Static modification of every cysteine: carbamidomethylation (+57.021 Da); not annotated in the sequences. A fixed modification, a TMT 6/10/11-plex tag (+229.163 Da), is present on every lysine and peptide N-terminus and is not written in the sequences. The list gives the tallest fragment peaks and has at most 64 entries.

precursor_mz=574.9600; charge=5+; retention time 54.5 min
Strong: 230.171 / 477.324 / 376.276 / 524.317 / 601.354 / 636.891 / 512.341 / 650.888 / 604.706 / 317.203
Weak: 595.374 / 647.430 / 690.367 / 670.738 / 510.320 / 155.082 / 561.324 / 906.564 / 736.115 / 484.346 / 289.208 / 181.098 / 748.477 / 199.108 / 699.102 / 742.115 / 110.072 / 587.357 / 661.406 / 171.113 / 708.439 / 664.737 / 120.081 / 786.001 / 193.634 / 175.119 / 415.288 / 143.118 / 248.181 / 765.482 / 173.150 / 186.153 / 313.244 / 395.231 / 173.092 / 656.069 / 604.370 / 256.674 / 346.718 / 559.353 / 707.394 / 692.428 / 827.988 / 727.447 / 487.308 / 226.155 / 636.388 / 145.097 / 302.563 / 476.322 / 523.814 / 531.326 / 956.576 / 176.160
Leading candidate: SPFEKPGVPGKPTITAVTK (confidence 99%)
Modifications: only the fixed ones
Molecular formula: C122[13C]16H228N26[15N]4O34
Calculated mass: 2869.7452 Da
Share of listed intensity explained: 72%
Cleavages seen: 12 of 18
Protein's organism: Mus musculus
Observed mass: 2869.764 Da
Stretches of unproven order: P2-F3, P6-G7, P9-K11, P12-T13, A16-V17
Interpreted peaks: 120.081 = Imm-F, 143.118 = internal-AV-CO, 145.097 = internal-TA-CO, 155.082 = internal-PG, 171.113 = internal-AV, 173.092 = internal-TA, 181.098 = internal-PT-H2O, 199.108 = internal-PT, 230.171 = whole tag, 289.208 = a1, 317.203 = b1, 376.276 = y1, 415.288 = internal-GK, 477.324 = y2, 487.308 = internal-EK, 512.341 = internal-KPG, 524.317 = b5++, 561.324 = b3, 601.354 = b7++, 604.706 = b11+++, 647.430 = y4, 650.888 = b8++, 670.738 = b13+++, 690.367 = b4, 708.439 = b14+++, 742.115 = b15+++, 748.477 = y5, 765.482 = internal-PGVPGK, 786.001 = y11++

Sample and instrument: The biological source of the sample is Mus musculus. The sample: material: skeletal muscle. Proteolysis: trypsin. Spectra were acquired on Q Exactive HF.